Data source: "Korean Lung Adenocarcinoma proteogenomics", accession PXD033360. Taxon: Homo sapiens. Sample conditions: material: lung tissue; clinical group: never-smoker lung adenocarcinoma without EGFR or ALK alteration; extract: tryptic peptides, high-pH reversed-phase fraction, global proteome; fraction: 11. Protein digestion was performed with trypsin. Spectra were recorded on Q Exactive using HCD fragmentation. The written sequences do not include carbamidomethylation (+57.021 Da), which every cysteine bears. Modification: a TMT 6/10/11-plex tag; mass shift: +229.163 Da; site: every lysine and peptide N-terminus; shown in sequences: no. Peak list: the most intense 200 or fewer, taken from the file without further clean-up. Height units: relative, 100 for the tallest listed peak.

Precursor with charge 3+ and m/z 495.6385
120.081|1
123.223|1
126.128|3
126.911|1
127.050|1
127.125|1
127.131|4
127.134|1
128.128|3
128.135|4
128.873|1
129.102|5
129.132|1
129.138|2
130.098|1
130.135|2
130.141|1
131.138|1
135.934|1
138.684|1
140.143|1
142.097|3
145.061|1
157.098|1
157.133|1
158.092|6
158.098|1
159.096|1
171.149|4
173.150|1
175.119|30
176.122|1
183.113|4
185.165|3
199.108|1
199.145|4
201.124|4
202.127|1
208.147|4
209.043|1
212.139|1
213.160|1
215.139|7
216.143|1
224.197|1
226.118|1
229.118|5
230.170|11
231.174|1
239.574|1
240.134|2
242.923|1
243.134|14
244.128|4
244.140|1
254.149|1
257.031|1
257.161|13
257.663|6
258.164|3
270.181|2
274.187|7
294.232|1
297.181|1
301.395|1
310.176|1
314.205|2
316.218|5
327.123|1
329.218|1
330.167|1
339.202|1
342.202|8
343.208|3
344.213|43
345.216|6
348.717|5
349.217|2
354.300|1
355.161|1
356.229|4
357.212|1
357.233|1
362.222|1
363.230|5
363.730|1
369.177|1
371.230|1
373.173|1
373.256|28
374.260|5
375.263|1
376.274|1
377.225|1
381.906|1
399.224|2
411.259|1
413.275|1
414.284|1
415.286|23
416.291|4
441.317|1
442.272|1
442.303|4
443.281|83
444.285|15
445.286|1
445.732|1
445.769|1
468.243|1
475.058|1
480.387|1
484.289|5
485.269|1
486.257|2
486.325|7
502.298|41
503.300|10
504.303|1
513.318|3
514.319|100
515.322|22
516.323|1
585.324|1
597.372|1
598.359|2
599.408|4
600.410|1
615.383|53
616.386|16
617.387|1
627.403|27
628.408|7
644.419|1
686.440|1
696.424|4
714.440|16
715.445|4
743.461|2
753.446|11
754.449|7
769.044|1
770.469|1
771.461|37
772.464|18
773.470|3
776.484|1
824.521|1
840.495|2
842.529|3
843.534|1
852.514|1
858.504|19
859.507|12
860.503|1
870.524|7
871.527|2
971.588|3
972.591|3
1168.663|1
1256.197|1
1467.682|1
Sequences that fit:
1. NVALSGVLEVVR, 99%
Monoisotopic mass: 1483.8925 Da
Precursor mass error: +0.8 ppm
Protein: E3 ubiquitin-protein ligase TRIM65 (TRIM65, Q6PJ69)
Taxon: Homo sapiens
Order not fixed by the main ion series: none
Marked peaks:
ion	m/z
reporter	126.128
internal SG-H2O	127.050
reporter	127.125
reporter	127.131
reporter	127.134
reporter	128.128
reporter	128.135
internal GV-CO	129.102
reporter	129.132
reporter	129.138
reporter	130.135
reporter	130.141
reporter	131.138
internal SG	145.061
internal GV	157.098
y1-NH3	158.092
y1-NH3 13C	159.096
internal VV-CO	171.149
y1	175.119
y1 13C	176.122
internal LS-H2O	183.113
internal VL-CO	185.165
internal VV	199.145
internal LS	201.124
internal LS 13C	202.127
internal VL	213.160
internal LE-CO	215.139
internal LE-CO 13C	216.143
internal SGV-H2O	226.118
internal EV	229.118
whole tag	230.170
whole tag 13C	231.174
internal LE	243.134
internal SGV	244.128
internal LE 13C	244.140
y2-NH3	257.161
y2-NH3 13C	258.164
internal GVL	270.181
y2	274.187
a1	316.218
internal VLE	342.202
internal VLE 13C	343.208
b1	344.213
b1 13C	345.216
y3-NH3	356.229
internal LSGV	357.212
y3-NH3 13C	357.233
internal VALS	371.230
y3	373.256
y3 13C	374.260
y3 13C2	375.263
internal GVLE	399.224
a2	415.286
a2 13C	416.291
b2	443.281
b2 13C	444.285
b2 13C2	445.286
y4-H2O	484.289
y4-NH3	485.269
a3	486.325
y4	502.298
y4 13C	503.300
y4 13C2	504.303
b3	514.319
b3 13C	515.322
b3 13C2	516.323
y5-H2O	597.372
y5-NH3	598.359
a4	599.408
a4 13C	600.410
y5	615.383
y5 13C	616.386
y5 13C2	617.387
b4	627.403
b4 13C	628.408
a5	686.440
b5-H2O	696.424
b5	714.440
b5 13C	715.445
a6	743.461
b6-H2O	753.446
b6-H2O 13C	754.449
b6	771.461
b6 13C	772.464
b6 13C2	773.470
y8-H2O	840.495
a7	842.529
a7 13C	843.534
b7-H2O	852.514
y8	858.504
y8 13C	859.507
y8 13C2	860.503
b7	870.524
b7 13C	871.527
y9	971.588
y9 13C	972.591